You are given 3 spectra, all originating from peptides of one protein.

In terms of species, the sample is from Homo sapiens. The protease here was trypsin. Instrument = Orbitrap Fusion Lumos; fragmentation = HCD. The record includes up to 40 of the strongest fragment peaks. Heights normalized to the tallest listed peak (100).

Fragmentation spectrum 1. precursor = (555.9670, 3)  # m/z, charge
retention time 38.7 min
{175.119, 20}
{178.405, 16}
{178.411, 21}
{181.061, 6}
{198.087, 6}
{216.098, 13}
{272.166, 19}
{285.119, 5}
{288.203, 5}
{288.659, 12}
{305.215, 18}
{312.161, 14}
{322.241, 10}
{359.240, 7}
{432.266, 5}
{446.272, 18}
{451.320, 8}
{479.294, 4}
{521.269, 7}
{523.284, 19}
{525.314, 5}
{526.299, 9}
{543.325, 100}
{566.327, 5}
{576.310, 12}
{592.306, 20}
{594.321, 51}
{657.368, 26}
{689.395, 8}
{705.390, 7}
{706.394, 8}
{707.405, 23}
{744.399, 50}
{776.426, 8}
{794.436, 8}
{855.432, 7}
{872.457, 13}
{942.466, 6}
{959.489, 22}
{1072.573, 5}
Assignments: 175.119: y1; 288.203: y2; 359.240: y3; 446.272: y4; 543.325: y5; 272.166: y5++; 657.368: y6; 744.399: y7; 872.457: y8; 959.489: y9; 1072.573: y10; 523.284: b1; 594.321: b2; 707.405: b3; 794.436: b4; 525.314: y5-H2O; 526.299: y5-NH3; 855.432: y8-NH3; 942.466: y9-NH3; 576.310: b2-H2O; 689.395: b3-H2O; 776.426: b4-H2O; 566.327: a2; 198.087: int. SQ-H2O; 216.098: int. SQ; 305.215: cleaved tag
Top hit: [TMTpro]-W[Dioxidation]ALSQSNPSALR
Estimated confidence: fairly high

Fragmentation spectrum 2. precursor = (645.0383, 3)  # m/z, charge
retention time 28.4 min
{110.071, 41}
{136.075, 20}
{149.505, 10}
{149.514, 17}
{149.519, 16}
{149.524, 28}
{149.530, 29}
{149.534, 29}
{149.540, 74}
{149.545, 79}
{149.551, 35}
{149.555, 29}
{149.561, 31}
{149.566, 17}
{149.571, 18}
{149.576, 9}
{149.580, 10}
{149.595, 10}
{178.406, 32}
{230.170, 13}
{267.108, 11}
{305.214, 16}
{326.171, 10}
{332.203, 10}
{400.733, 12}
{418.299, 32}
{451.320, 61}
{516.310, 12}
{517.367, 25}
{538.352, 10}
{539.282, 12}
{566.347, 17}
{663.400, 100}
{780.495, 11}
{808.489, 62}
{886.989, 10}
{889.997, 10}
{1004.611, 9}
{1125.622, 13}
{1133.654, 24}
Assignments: 451.320: y1; 566.347: y2; 663.400: y3; 332.203: y3++; 400.733: y4++; 1125.622: y7; 418.299: b1; 517.367: b2; 808.489: b4; 1004.611: b6; 1133.654: b7; 780.495: a4; 267.108: int. EH; 326.171: int. PVE; 110.071: Imm-H; 136.075: Imm-Y; 305.214: cleaved tag
Top hit: [TMTpro]-LVQYPVEHPDK[TMTpro]
Estimated confidence: high

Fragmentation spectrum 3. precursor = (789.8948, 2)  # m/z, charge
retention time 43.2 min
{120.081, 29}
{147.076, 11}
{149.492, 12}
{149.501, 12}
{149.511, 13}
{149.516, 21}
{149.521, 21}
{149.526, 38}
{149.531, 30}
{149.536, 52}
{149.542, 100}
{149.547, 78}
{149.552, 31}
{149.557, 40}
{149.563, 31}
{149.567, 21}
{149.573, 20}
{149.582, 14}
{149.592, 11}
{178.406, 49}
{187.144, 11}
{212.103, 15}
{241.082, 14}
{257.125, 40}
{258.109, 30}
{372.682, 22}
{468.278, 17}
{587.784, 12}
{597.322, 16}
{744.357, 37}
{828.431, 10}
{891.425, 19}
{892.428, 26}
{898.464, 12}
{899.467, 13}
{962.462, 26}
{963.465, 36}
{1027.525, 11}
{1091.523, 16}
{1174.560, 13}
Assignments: 147.076: y1; 468.278: b1; 597.322: b2; 744.357: b3; 891.425: b4; 962.462: b5; 257.125: y2-H2O; 258.109: y2-NH3; 898.464: b5-CH4SO; 120.081: Imm-F; 899.467: b5-CH4SO M+1
Top hit: [TMTpro]-YEM[Oxidation]FAQTLQQ
Estimated confidence: high

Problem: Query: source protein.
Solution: Transitional endoplasmic reticulum ATPase (VCP, P55072).

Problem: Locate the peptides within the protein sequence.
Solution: WALSQSNPSALR (454-465), LVQYPVEHPDK (492-502), YEMFAQTLQQ (755-764).

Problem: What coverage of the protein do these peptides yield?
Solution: They cover 33 of 806 residues (4%).